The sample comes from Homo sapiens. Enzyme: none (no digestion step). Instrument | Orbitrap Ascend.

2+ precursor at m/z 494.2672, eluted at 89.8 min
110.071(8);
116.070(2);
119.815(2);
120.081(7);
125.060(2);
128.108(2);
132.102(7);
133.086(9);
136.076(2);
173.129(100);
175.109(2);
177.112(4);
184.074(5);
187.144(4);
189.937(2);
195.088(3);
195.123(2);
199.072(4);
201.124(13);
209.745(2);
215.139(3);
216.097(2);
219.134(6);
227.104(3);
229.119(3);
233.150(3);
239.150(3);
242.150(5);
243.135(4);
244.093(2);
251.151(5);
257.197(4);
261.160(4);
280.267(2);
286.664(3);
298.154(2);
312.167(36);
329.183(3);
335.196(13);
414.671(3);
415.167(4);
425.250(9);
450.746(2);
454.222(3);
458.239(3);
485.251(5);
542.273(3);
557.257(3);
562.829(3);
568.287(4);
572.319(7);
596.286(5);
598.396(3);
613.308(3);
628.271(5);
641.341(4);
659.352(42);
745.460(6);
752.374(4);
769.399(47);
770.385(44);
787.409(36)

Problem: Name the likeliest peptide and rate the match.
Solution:
#1 SLQSFIHGV, probability 99%

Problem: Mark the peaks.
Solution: 173.129 a2 | 769.399 y7-H2O | 770.385 y7-NH3 | 659.352 y6 | 787.409 y7 | 312.167 y3 | 201.124 b2 | 425.250 y4 | 110.071 imm(H) | 120.081 imm(F) | 572.319 y5 | 251.151 int(IH) | 485.251 int(SFIH) | 242.150 int(LQ) | 641.341 y6-H2O | 261.160 int(FI) | 286.664 y5^2 | 195.088 int(HG) | 329.183 b3 | 216.097 int(QS) | 175.109 y2

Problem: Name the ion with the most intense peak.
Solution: The peak at m/z 173.129 is a2: the first 2 residues (SL), charge 1+, minus CO.